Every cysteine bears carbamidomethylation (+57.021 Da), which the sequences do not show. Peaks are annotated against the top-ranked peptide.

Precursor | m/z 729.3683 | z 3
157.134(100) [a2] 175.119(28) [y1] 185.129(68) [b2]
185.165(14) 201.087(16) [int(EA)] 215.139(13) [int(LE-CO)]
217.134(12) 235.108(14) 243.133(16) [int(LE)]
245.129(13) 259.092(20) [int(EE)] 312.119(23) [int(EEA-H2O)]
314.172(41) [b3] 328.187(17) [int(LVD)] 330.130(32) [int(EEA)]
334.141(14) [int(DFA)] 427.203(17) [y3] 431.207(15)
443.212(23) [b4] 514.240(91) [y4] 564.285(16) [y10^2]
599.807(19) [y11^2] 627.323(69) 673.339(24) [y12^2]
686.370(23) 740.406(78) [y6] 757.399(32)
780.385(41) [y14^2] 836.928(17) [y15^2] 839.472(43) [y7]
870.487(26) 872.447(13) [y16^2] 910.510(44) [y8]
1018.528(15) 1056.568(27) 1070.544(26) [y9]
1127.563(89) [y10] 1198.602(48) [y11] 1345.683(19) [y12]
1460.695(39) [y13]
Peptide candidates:
1. ALEEALVDFAGCAVIISHDR, almost certain, 99%
Mods: only the fixed ones
Calculated monoisotopic mass: 2185.0838 Da
Share of listed intensity explained: 80%
Cleavages seen: 16 of 19
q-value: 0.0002
Observed mass: 2185.083 Da
Residues whose order the peaks leave open: A1-L2, H18-D19

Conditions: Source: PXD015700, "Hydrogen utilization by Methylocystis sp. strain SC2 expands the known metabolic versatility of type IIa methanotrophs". Taxon: Methylocystis hydrogenophila. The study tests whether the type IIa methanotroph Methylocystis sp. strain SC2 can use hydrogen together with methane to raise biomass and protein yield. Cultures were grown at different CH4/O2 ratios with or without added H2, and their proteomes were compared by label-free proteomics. Conditions of this sample: strain: SC2; material: cells. The proteins had been digested by trypsin. Note that the instrument was Q Exactive.